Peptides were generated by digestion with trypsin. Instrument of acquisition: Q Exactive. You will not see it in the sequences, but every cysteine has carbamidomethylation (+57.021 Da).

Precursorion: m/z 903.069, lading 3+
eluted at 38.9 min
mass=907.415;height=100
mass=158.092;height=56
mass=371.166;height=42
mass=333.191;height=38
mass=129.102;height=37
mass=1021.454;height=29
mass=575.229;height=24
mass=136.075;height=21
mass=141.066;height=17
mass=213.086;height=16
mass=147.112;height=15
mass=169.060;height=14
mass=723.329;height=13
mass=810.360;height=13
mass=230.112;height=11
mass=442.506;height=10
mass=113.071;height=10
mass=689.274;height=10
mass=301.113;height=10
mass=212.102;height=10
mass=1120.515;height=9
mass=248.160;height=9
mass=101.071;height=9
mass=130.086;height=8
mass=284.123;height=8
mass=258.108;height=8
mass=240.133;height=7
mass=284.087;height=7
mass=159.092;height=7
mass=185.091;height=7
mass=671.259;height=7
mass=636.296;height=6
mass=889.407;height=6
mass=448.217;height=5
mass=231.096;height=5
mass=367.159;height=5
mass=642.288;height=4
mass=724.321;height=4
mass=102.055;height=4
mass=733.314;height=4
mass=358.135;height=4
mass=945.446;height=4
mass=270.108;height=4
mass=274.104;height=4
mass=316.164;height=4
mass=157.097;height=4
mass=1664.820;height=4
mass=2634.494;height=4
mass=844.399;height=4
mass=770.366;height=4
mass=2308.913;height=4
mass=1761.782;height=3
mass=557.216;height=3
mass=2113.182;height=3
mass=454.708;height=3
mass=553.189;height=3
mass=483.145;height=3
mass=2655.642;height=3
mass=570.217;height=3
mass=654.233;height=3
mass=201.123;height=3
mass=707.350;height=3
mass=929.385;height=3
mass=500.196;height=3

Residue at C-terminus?
Lysine, i.e. K.

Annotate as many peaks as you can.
{"101.071": "immonium Q", "102.055": "immonium E", "129.102": "y1-H2O", "130.086": "y1-NH3", "147.112": "y1", "157.097": "internal PS-CO", "158.092": "a2", "159.092": "immonium W", "169.060": "b2-NH3", "185.091": "internal PS", "212.102": "internal NP", "213.086": "internal PD", "230.112": "internal TQ", "231.096": "internal TE", "258.108": "internal QE", "274.104": "internal DGT", "284.087": "b3-NH3", "284.123": "internal PDA", "301.113": "b3", "316.164": "y2-NH3", "333.191": "y2", "358.135": "b4", "448.217": "y3", "570.217": "b6-H2O", "575.229": "internal PSSSTD", "636.296": "y5", "671.259": "b7-H2O", "689.274": "b7", "723.329": "y6", "810.360": "y7", "889.407": "y8-H2O", "907.415": "y8", "929.385": "b9-NH3", "945.446": "y17 2+", "1021.454": "y9", "1120.515": "y10", "1761.782": "y16"}

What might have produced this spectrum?
NADGTETEKPDATQEVNPSSSTDWK
Confidence in the match: confident

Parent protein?
Lipoprotein (HMPREF9195_00249, A0AA87NRG9, Treponema medium), residues 116 to 140.